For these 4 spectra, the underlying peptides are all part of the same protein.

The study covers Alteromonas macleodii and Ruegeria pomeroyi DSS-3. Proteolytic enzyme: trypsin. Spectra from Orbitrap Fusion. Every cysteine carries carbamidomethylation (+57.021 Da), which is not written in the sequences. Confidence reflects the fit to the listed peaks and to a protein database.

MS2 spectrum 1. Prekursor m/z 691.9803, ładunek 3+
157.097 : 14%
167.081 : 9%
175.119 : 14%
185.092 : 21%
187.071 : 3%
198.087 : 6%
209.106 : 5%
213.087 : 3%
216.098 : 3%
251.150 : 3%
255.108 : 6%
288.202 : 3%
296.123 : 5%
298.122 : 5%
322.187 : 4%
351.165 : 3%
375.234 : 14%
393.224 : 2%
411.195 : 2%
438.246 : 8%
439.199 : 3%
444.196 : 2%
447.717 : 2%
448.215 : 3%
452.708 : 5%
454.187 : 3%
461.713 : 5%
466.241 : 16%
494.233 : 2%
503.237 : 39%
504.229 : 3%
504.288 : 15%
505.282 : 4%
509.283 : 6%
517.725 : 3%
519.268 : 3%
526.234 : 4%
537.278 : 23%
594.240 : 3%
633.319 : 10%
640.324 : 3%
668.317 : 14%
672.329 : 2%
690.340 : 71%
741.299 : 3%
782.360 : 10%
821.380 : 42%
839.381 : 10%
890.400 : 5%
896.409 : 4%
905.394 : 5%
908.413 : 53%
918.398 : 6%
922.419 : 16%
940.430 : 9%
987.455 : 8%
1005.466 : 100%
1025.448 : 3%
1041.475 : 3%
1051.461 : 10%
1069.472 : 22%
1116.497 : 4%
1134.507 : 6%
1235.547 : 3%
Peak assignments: 157.097 -> internal PS-CO | 167.081 -> internal PS-H2O | 175.119 -> y1 | 185.092 -> internal PS | 187.071 -> internal GE | 198.087 -> b3-H2O | 216.098 -> b3 | 251.150 -> internal LH | 288.202 -> y2 | 322.187 -> internal ALH | 375.234 -> y3 | 393.224 -> internal ALHA | 411.195 -> y7++ | 438.246 -> a5 | 454.187 -> internal HAMN | 461.713 -> b10-H2O++ | 466.241 -> b5 | 494.233 -> y9-H2O++ | 503.237 -> y9++ | 509.283 -> a6 | 519.268 -> b6-H2O | 526.234 -> b11-H2O++ | 537.278 -> b6 | 633.319 -> y5 | 640.324 -> a7 | 668.317 -> b7 | 672.329 -> y6-H2O | 690.340 -> y6 | 782.360 -> b8 | 821.380 -> y7 | 839.381 -> b9 | 890.400 -> y8-H2O | 908.413 -> y8 | 922.419 -> b10-H2O | 940.430 -> b10 | 987.455 -> y9-H2O | 1005.466 -> y9 | 1041.475 -> a11 | 1051.461 -> b11-H2O | 1069.472 -> b11 | 1116.497 -> y10-H2O | 1134.507 -> y10 | 1235.547 -> y11
Suggested sequence: GSALHAMNGTEPSMGEESIR
Confidence: confident, 99%

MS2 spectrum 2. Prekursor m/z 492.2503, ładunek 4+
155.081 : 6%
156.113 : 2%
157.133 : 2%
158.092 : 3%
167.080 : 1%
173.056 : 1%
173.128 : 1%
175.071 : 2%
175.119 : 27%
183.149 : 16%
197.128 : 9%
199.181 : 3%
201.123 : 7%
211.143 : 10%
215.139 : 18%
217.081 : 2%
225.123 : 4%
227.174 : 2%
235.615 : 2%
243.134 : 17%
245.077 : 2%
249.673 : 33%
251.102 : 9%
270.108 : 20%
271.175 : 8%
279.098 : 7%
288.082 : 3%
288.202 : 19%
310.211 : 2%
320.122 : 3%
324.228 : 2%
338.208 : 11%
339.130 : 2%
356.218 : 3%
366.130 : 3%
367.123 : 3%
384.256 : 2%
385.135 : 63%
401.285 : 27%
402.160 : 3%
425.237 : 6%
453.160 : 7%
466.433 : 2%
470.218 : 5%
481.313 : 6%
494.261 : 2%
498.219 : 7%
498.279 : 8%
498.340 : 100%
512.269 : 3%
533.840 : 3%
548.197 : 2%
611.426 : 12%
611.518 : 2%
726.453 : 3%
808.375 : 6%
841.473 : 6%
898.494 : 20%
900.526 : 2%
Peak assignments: 155.081 -> internal PG | 158.092 -> y1-NH3 | 173.056 -> internal GD | 173.128 -> internal LS-CO | 175.071 -> internal SS | 175.119 -> y1 | 183.149 -> internal IP-CO | 199.181 -> internal LL-CO | 201.123 -> internal LS | 211.143 -> internal IP | 215.139 -> a2 | 225.123 -> b2-H2O | 227.174 -> internal LL | 243.134 -> b2 | 249.673 -> y4++ | 251.102 -> internal SY | 270.108 -> internal PGD | 271.175 -> y2-NH3 | 279.098 -> internal YD | 288.082 -> internal GDD | 288.202 -> y2 | 324.228 -> internal IPI | 338.208 -> b3-H2O | 356.218 -> b3 | 366.130 -> internal SYD | 384.256 -> y3-NH3 | 385.135 -> internal PGDD | 401.285 -> y3 | 425.237 -> b4-H2O | 453.160 -> internal SSYD | 481.313 -> y4-NH3 | 498.219 -> internal PGDDI | 498.279 -> y9++ | 498.340 -> y4 | 512.269 -> b5-H2O | 611.426 -> y5 | 726.453 -> y6 | 808.375 -> b7 | 841.473 -> y7 | 898.494 -> y8
Suggested sequence: ELLSSYDYPGDDIPIIR
Confidence: confident, 99%

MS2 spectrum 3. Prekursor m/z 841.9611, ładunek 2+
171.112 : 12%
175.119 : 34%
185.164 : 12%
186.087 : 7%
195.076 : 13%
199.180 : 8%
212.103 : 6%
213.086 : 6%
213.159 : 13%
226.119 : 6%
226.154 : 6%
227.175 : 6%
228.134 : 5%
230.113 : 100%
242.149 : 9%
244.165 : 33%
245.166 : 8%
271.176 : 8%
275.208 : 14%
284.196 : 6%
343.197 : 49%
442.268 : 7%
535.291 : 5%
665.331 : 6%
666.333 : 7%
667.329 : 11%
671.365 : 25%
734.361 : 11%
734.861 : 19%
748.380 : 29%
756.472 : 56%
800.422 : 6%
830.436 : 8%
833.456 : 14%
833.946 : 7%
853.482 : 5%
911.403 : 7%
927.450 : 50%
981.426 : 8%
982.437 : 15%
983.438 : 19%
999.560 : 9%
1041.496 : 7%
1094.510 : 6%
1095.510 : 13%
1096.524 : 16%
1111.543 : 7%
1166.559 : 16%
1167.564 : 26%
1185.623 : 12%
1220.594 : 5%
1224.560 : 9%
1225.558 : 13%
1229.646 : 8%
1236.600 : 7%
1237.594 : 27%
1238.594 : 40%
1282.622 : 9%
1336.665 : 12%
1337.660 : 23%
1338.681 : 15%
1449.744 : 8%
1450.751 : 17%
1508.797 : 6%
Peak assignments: 175.119 -> y1 | 199.180 -> a2 | 227.175 -> b2 | 242.149 -> internal IGA | 271.176 -> y2-NH3 | 671.365 -> y13++ | 756.472 -> y7 | 833.456 -> prec-NH3++ | 853.482 -> y8-H2O | 927.450 -> b9 | 999.560 -> y10 | 1041.496 -> b10 | 1185.623 -> y12 | 1508.797 -> b15
Suggested sequence: LLDRGEAGDNIGALLR
Confidence: confident, 99%

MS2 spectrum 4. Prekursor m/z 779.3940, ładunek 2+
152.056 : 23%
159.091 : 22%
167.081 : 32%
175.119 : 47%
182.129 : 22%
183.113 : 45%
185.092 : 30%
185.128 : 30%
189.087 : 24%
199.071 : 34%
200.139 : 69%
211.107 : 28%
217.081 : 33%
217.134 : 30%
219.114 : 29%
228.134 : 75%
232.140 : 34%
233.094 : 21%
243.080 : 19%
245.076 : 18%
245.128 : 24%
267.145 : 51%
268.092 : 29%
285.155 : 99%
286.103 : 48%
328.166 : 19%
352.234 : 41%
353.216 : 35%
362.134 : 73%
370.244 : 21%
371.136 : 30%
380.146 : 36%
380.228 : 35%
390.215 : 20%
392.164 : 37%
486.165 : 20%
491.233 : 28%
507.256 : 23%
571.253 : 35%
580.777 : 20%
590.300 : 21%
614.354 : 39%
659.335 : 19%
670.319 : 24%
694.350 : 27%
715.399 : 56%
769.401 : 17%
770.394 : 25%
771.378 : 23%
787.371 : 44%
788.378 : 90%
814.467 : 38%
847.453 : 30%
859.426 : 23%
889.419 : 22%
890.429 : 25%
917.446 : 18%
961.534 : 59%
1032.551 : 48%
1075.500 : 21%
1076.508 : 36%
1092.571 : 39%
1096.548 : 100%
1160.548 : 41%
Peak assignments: 200.139 -> a2 | 211.107 -> b2-NH3 | 228.134 -> b2 | 267.145 -> b3-H2O | 285.155 -> b3 | 380.228 -> b4-H2O | 392.164 -> internal PFM[Oxidation] | 491.233 -> internal PFM[Oxidation]V | 507.256 -> y4-CH4SO | 571.253 -> y4 | 580.777 -> y9++ | 590.300 -> internal PFM[Oxidation]VV | 670.319 -> y5 | 770.394 -> prec-H2O++ | 771.378 -> b7-H2O | 1096.548 -> y9-CH4SO | 1160.548 -> y9
Suggested sequence: QVGIPFM[Oxidation]VVYM[Oxidation]NK
Confidence: confident, 99%

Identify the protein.
Elongation factor Tu (tuf1, Q5LMR5, Ruegeria pomeroyi).

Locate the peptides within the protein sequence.
QVGIPFMVVYMNK (120-132), ELLSSYDYPGDDIPIIR (151-167), GSALHAMNGTEPSMGEESIR (168-187), LLDRGEAGDNIGALLR (262-277).

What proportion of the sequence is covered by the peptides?
The sequence coverage is 66 of 391 residues, equal to 17%.